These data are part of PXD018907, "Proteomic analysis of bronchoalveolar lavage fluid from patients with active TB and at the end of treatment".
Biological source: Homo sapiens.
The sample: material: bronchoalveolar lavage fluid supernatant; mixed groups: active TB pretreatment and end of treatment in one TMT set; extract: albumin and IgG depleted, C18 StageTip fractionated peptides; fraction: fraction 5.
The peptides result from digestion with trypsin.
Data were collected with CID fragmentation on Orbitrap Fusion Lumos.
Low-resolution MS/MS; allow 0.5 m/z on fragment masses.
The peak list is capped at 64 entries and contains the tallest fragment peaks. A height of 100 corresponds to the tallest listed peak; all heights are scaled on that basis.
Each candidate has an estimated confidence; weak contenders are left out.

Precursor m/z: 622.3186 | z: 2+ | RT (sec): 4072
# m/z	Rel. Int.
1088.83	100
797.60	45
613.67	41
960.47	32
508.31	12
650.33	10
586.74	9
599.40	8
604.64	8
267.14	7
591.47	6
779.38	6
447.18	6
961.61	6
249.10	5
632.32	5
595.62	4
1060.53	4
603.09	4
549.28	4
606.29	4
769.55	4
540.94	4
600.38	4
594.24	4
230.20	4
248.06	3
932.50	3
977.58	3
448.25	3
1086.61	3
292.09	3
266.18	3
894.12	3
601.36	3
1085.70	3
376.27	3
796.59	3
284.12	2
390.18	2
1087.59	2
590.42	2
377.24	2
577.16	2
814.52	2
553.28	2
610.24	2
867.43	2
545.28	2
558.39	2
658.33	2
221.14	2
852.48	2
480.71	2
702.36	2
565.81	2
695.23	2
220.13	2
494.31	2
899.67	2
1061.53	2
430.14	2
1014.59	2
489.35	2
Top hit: (+229.16)-FATTFYQH (99%)
PTMs: a TMT 6/10/11-plex tag on the N-terminus; Monoisotopic mass: 1242.6236 Da; Backbone bonds with an ion: 6 of 7; Protein: Antithrombin-III (SERPINC1, P01008); Observed mass: 1242.623 Da; Specificity: one end was not made by the enzyme; Order not shown by the fragments: Q7-H8
Ions assigned: 797.60 (b5) | 613.67 (parent-H2O 2+) | 960.47 (b6) | 650.33 (b4) | 267.14 (y2-NH3) | 447.18 (y3) | 961.61 (b6 M+1) | 632.32 (b4-H2O) | 1060.53 (a7) | 549.28 (b3) | 594.24 (y4) | 932.50 (a6) | 448.25 (b2) | 266.18 (y2-H2O) | 284.12 (y2) | 377.24 (b1) | 577.16 (y4-NH3) | 867.43 (y7)